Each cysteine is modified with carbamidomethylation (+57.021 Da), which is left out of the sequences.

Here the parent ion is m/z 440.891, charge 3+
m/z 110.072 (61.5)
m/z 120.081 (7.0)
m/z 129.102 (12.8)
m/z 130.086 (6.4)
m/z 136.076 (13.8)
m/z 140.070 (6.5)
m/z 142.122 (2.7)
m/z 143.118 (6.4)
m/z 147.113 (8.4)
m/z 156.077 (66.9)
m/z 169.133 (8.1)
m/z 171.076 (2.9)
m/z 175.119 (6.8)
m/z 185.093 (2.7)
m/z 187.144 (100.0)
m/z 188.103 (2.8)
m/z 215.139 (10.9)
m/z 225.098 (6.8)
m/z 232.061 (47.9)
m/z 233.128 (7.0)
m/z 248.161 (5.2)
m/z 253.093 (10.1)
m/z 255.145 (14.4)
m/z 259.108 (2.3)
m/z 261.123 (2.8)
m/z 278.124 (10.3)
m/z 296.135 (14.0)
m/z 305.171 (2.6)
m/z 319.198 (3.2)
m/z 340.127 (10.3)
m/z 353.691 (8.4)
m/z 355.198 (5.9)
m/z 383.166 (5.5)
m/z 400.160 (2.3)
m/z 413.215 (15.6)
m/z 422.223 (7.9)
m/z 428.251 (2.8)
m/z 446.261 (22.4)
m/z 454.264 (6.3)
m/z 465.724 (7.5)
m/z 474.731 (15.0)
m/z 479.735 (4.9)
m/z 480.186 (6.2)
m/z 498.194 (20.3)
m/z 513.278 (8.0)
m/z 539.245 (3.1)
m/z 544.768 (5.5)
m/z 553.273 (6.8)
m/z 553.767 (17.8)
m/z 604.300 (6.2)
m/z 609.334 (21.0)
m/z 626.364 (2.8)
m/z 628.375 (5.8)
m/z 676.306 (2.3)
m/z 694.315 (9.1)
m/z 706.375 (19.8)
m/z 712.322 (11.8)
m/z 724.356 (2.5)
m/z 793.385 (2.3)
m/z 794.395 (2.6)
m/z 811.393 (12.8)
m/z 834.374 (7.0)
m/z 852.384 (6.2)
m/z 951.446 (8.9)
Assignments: 156.08 y1 | 255.15 y2 | 413.22 y4 | 609.33 y6 | 305.17 y6(2+) | 724.36 y7 | 811.39 y8 | 474.73 y9(2+) | 553.77 y11(2+) | 215.14 b2 | 712.32 b7 | 793.39 y8-H2O | 465.72 y9-H2O(2+) | 355.20 b4-H2O | 694.32 b7-H2O | 187.14 a2 | 225.10 internal HS | 278.12 internal SAH-H2O | 296.14 internal SAH | 340.13 internal HSD | 383.17 internal SAHS | 454.26 internal PVSAV | 110.07 Imm-H
Proposed peptides:
* TLSAHSDPVSAVH | 0.99
Modifications: none
Elemental formula: C56H89N17O20
Share of listed intensity explained: 57%
Cleavages seen: 8 of 12
Source protein: WD repeat-containing protein 5B (WDR5B, Q86VZ2)
Species: Homo sapiens

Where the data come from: Species sampled: Homo sapiens. Fragmentation type: HCD.